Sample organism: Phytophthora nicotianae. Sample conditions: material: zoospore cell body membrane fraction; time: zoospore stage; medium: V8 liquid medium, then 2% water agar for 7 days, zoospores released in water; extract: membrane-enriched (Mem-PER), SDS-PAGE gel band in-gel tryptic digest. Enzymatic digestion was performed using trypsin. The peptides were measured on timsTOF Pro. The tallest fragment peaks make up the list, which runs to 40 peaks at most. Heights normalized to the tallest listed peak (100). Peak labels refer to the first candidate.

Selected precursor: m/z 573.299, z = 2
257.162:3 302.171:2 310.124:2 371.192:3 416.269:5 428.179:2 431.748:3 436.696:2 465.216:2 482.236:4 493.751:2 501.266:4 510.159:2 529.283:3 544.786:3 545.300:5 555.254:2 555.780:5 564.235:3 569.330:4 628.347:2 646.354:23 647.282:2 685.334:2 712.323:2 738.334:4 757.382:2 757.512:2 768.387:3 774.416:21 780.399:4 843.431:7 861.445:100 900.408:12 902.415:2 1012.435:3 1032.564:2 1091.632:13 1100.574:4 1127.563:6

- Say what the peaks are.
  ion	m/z
internal EIQ	371.192
y3+	416.269
b6-H2O+	482.236
y10++	544.786
y4+	545.300
y5-H2O+	628.347
y5+	646.354
b8-H2O+	712.323
y6-NH3+	757.382
y6+	774.416
b9+	843.431
y7+	861.445

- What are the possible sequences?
  GGGISQTEIQR, probability 99%

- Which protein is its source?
  Twitchin (AM587_10015214, A0A0W8D3X8), residues 4366 to 4376 (shared; other genes: 4).

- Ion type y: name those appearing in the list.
  y3, y4, y5, y6, y7 and y10.

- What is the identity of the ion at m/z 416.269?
  Peak m/z 416.269 -> y3+: the last 3 residues (IQR), charge 1+.

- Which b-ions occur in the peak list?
  b9.